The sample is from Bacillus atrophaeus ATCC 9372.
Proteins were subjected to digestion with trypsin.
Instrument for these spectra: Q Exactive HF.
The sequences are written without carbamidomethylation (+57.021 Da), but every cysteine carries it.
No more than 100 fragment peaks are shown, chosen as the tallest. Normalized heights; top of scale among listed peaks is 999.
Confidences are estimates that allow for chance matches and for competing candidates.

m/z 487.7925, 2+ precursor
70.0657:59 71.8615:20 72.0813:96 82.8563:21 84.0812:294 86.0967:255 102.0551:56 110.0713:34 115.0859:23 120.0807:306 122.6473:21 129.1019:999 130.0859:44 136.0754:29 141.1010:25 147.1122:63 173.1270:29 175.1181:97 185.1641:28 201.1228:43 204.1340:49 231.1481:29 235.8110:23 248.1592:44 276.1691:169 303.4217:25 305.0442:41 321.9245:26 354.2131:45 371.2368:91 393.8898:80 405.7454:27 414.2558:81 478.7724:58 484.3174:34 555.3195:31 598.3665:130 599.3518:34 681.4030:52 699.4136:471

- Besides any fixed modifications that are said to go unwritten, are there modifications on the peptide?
  Negative.

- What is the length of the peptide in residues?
  Peptide length = 8 residues.

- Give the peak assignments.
  y6+ 699.41; Imm-F 120.08; Imm-K-NH3 84.08; Imm-L/I 86.10; b2+ 276.17; y5+ 598.37; y1+ 175.12; Imm-V 72.08; y3+ 371.24; y7++ 414.26; Imm-P 70.07; y6-H2O+ 681.40; y3-NH3+ 354.21; y4+ 484.32; y7-NH3++ 405.75

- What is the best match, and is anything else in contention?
    FKTNLPVR (99%)

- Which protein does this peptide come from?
  YmdB (BATR1942_06285, A0ABM5LWH5), residues 217 to 224.